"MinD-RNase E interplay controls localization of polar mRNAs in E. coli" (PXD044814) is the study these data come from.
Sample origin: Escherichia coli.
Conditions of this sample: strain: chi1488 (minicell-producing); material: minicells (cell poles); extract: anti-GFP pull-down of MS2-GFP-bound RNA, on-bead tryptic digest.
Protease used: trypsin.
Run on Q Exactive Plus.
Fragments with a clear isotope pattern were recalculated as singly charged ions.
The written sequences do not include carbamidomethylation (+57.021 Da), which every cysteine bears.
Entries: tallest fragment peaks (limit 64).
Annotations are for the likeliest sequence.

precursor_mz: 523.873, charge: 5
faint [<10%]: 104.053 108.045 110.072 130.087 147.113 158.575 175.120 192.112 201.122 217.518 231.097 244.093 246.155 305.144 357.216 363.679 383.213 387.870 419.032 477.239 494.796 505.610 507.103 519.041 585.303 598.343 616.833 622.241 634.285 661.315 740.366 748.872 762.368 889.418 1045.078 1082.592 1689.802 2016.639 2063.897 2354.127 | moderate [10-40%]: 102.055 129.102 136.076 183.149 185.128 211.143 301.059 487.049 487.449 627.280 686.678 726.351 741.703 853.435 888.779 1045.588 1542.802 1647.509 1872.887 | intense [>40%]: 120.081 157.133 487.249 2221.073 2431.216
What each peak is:
- 175.120: y1
- 246.155: y2
- 383.213: y3
- 192.112: y3^2
- 627.280: y5
- 726.351: y6
- 363.679: y6^2
- 889.418: y7
- 487.249: y11^3
- 1872.887: y15
- 686.678: y17^3
- 2221.073: y18
- 2431.216: y20
- 487.049: y20^5
- 185.128: b2
- 305.144: y5-18^2
- 157.133: a2
- 183.149: LP-28 internal
- 211.143: LP internal
- 244.093: DQ internal
- 102.055: imm E
- 110.072: imm H
- 136.076: imm Y
Putative IDs: {"ALPIYGKGDQIRDWLYVEDHAR": 0.99}
Modified residues: none
Matched intensity: 61%
Bonds covered: 11 of 21
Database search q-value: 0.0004
Organism: Escherichia coli
Measured neutral mass: 2614.329 Da